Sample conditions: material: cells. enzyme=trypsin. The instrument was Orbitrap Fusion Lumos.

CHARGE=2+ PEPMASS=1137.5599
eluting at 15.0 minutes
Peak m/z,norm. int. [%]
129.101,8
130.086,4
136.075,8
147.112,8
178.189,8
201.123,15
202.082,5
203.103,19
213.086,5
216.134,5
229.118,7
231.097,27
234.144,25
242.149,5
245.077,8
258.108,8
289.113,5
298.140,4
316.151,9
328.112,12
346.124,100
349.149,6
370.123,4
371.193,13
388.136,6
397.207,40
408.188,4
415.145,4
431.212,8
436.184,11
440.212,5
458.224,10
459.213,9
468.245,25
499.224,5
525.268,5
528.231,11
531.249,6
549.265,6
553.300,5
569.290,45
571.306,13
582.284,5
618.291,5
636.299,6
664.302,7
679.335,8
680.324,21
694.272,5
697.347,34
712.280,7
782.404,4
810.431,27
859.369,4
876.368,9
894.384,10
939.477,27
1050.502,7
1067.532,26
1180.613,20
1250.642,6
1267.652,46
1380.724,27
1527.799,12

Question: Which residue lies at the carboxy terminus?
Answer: K, lysine.

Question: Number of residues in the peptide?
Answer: Residues: 20.

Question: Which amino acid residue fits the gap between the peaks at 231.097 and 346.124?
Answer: The gap amounts to 115.027; the matching residue is aspartate (D) at residue mass 115.027.

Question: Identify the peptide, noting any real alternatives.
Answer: TEDLSSNFLSLQEIQTAYSK
Confidence: very high

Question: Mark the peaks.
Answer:
129.10	y1-H2O
130.09	y1-NH3
136.08	imm. Y
147.11	y1
201.12	internal LS
202.08	internal SN
203.10	a2
213.09	b2-H2O
216.13	y2-H2O
229.12	internal DL
231.10	b2
234.14	y2
242.15	internal LQ
245.08	internal ED
258.11	internal QE
289.11	internal SSN
298.14	internal DLS-H2O
316.15	internal DLS
328.11	b3-H2O
346.12	b3
349.15	internal SNF
371.19	internal LQE
397.21	y3
431.21	a4
436.18	internal SSNF
458.22	internal SLQE
459.21	b4
468.25	y4
528.23	b5-H2O
569.29	y5
679.34	y6-H2O
680.32	y6-NH3
697.35	y6
810.43	y7
876.37	b8-H2O
894.38	b8
939.48	y8
1050.50	y9-NH3
1067.53	y9
1180.61	y10
1267.65	y11
1380.72	y12
1527.80	y13

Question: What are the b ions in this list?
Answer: b2, b3, b4 and b8.

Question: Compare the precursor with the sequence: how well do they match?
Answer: Compared with the calculated m/z (1137.5604), the error amounts to -0.5 ppm.

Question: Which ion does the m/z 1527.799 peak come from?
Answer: m/z 1527.799 is identified as y13, representing the last 13 residues (FLSLQEIQTAYSK), charge 1+.

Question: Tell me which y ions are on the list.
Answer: y1, y2, y3, y4, y5, y6, y7, y8, y9, y10, y11, y12 and y13.